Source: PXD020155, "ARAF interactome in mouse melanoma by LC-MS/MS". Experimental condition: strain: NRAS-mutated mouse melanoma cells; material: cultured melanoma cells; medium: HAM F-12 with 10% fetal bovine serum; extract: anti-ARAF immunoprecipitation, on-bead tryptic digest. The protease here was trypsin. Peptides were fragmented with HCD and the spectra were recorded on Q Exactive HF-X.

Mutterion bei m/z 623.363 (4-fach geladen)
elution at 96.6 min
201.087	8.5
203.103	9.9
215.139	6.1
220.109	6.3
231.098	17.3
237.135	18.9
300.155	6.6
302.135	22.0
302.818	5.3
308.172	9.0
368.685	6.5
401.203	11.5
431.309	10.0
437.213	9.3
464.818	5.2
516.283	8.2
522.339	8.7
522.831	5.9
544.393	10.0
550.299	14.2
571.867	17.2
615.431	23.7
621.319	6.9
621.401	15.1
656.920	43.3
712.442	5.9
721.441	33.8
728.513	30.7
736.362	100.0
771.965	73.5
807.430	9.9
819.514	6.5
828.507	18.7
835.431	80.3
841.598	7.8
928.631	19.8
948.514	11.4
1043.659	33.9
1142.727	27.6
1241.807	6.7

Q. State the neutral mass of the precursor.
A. The value is 2489.423 Da, the product of (m/z − 1.00728) and 4.

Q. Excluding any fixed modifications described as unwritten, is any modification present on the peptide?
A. No.

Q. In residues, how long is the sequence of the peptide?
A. Residues: 23.

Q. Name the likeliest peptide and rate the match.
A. VHAELADVLTEAVVDSILAIRKK, very high

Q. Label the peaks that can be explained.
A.
201.087 → internal-AE
203.103 → internal-TE-CO
215.139 → internal-LT
231.098 → internal-TE
237.135 → b2
300.155 → internal-LAD
302.135 → internal-TEA
308.172 → b3
368.685 → b7^2
401.203 → internal-TEAV
431.309 → y3
437.213 → b4
464.818 → y8^2
516.283 → b10-H2O^2
544.393 → y4
550.299 → b5
571.867 → y10^2
615.431 → y5
621.401 → y11^2
656.920 → y12^2
712.442 → y13-H2O^2
721.441 → y13^2
728.513 → y6
736.362 → b7
771.965 → y14^2
828.507 → y15^2
835.431 → b8
841.598 → y7
928.631 → y8
948.514 → b9
1043.659 → y9
1142.727 → y10